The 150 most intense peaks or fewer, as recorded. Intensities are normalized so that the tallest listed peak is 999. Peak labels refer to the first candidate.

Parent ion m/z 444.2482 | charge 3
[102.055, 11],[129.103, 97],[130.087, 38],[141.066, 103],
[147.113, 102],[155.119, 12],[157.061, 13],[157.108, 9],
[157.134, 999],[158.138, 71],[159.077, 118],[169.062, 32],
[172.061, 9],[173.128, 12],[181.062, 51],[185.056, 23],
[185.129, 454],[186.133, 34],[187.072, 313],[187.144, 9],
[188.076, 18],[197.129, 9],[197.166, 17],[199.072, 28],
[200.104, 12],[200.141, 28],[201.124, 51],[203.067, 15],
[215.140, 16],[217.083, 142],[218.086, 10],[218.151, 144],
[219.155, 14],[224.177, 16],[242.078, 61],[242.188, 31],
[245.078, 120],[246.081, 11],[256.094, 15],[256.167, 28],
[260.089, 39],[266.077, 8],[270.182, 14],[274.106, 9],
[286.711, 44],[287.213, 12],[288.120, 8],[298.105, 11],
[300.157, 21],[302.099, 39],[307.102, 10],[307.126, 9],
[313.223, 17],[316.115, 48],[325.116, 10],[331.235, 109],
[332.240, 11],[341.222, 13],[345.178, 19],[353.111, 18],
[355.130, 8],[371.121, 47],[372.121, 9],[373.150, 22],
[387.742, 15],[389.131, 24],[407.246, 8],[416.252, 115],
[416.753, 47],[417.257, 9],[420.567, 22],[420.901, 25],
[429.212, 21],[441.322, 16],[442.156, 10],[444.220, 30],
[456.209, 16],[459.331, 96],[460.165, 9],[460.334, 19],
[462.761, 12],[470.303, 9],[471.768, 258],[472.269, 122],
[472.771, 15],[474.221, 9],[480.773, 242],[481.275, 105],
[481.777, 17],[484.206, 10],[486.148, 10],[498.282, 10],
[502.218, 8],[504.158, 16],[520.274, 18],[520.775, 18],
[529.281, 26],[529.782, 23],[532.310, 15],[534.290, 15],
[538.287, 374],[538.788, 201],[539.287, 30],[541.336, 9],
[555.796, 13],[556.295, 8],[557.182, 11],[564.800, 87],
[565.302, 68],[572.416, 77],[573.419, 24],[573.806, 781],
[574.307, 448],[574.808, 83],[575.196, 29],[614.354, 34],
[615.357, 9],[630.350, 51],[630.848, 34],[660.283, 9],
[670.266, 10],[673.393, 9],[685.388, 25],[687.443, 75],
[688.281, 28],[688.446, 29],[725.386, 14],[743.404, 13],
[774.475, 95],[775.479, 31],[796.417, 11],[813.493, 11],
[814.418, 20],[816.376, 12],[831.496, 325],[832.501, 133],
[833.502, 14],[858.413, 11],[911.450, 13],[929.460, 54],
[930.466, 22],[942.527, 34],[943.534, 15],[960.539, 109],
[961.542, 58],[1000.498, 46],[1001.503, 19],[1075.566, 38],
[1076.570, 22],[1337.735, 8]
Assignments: imm(E) 102.055 | y1-H2O 129.103 | y1-NH3 130.087 | y1 147.113 | a2 157.134 | a2 isotope 158.138 | internal AD-CO 159.077 | internal SD-H2O 185.056 | b2 185.129 | b2 isotope 186.133 | internal AD 187.072 | internal AD isotope 188.076 | y2-H2O 200.141 | y2-NH3 201.124 | internal SD 203.067 | internal DE-CO 217.083 | internal DE-CO isotope 218.086 | y2 218.151 | y2 isotope 219.155 | internal GSD-H2O 242.078 | internal IK 242.188 | internal DE 245.078 | internal DE isotope 246.081 | internal EGS-H2O 256.094 | b3 256.167 | internal GSD 260.089 | internal EGS 274.106 | y5++ 286.711 | y5++ isotope 287.213 | internal ADE-H2O 298.105 | internal LAD 300.157 | internal DEG 302.099 | y3-H2O 313.223 | internal ADE 316.115 | y3 331.235 | y3 isotope 332.240 | y7++ 387.742 | internal DEGS 389.131 | y8-H2O++ 407.246 | y8++ 416.252 | y8++ isotope 416.753 | y8++ 2nd isotope 417.257 | y12+++ 420.567 | y12+++ isotope 420.901 | y4-H2O 441.322 | y4 459.331 | y4 isotope 460.334 | y9-H2O++ 471.768 | y9-H2O++ isotope 472.269 | y9-H2O++ 2nd isotope 472.771 | y9++ 480.773 | y9++ isotope 481.275 | y9++ 2nd isotope 481.777 | y10-H2O++ 529.281 | y10-H2O++ isotope 529.782 | y10++ 538.287 | y10++ isotope 538.788 | y10++ 2nd isotope 539.287 | y11-H2O++ 564.800 | y11-H2O++ isotope 565.302 | y5 572.416 | y5 isotope 573.419 | y11++ 573.806 | y11++ isotope 574.307 | y11++ 2nd isotope 574.808 | y12++ 630.350 | y12++ isotope 630.848 | y6 687.443 | y6 isotope 688.446 | y7 774.475 | y7 isotope 775.479 | y8-H2O 813.493 | y8 831.496 | y8 isotope 832.501 | y8 2nd isotope 833.502 | y9-H2O 942.527 | y9-H2O isotope 943.534 | y9 960.539 | y9 isotope 961.542 | b10 1000.498 | b10 isotope 1001.503 | y10 1075.566 | y10 isotope 1076.570
Call: ALADEGSDIKLAK 0.99
Calculated mass: 1329.7140 Da | Precursor error: +6.6 ppm | Matched intensity: 87% | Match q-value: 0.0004 | Residues the ladder does not order: none

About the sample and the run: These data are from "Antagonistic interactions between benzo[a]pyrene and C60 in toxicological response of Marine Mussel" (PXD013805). Origin (species): Mytilus galloprovincialis. Conditions of this sample: material: digestive gland. Protease used: trypsin. MS/MS acquired on LTQ Orbitrap Velos.